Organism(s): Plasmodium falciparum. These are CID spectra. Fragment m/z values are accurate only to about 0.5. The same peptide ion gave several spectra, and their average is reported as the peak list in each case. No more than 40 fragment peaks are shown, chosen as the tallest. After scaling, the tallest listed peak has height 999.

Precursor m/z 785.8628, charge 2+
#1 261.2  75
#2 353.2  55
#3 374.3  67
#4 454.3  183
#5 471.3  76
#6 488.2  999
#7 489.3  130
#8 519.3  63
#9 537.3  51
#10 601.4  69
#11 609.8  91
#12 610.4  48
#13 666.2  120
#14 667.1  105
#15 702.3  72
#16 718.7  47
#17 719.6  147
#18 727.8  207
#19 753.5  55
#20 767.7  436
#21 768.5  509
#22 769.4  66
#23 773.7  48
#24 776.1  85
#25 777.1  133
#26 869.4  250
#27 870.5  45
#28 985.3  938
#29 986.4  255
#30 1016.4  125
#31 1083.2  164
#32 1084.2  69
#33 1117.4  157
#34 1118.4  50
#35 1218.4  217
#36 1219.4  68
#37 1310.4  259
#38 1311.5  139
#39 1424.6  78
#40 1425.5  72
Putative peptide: Q(-17.03)QITTM(+15.99)S(+79.97)TINLNK
P(correct): 75%
Next best: Q(-17.03)QITTM(+15.99)ST(+79.97)INLNK (prob. 20%)
Ions assigned (top candidate): y(4)+ = 488.2 | b(9)-H3PO4+ = 985.3 | b(11)+ = 1310.4 | b(9)-H3PO4+ 13C = 986.4 | y(7)+ or b(7)+ = 869.4 | y(10)+ = 1218.4 | b(4)+ = 454.3 | b(9)+ = 1083.2 | y(9)+ = 1117.4 | b(11)+ 13C = 1311.5 | precursor-H2O++ = 777.1 | y(4)+ 13C = 489.3 | y(8)+ = 1016.4 | y(11)++ = 666.2 | y(10)++ = 609.8 | b(12)+ = 1424.6 | y(4)-NH3+ = 471.3 | y(2)+ = 261.2 | b(12)+ 13C = 1425.5 | y(5)+ = 601.4 | b(9)+ 13C = 1084.2 | y(10)+ 13C = 1219.4 | y(3)+ = 374.3 | b(3)+ = 353.2 | b(5)-H2O+ = 537.3 | y(9)+ 13C = 1118.4